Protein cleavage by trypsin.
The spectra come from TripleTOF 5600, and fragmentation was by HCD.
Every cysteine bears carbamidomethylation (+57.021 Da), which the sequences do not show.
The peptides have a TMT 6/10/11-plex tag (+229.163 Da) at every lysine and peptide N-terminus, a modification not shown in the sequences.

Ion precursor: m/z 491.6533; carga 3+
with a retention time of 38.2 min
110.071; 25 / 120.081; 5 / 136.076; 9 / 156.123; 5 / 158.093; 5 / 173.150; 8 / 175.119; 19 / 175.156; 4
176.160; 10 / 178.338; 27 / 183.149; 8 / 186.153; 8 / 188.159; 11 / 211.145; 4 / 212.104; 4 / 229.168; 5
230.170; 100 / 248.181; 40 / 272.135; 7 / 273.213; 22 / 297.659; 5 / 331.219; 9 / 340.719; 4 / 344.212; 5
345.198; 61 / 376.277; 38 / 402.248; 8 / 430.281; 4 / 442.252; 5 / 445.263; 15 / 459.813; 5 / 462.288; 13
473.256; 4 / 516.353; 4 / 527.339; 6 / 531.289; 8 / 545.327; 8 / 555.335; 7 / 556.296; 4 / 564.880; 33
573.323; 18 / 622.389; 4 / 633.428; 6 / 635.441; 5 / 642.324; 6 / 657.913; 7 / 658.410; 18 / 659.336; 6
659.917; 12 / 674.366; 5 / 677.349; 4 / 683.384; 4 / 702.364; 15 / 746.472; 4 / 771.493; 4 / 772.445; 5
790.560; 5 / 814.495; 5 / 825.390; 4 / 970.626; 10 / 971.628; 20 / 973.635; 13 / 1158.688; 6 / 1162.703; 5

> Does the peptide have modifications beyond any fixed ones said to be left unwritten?
No, none to report.

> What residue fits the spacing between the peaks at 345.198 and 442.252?
The two peaks differ by 97.054; this matches proline (P), residue mass 97.053.

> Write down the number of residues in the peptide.
Peptide length = 7 residues.

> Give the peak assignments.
{"376.28": "y1 +K", "790.56": "y3 +GK", "459.81": "y4 2+ +Q", "516.35": "y5 2+ +L", "564.88": "y6 2+ +P", "345.20": "b1 +D", "442.25": "b2 +P", "555.34": "b3 +L", "527.34": "a3", "230.17": "tag ion"}

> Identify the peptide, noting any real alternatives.
DPLQGKK
Est. probability: 99%

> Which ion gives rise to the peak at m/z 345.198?
m/z 345.198, ion b1, the first residue (D), charge 1+.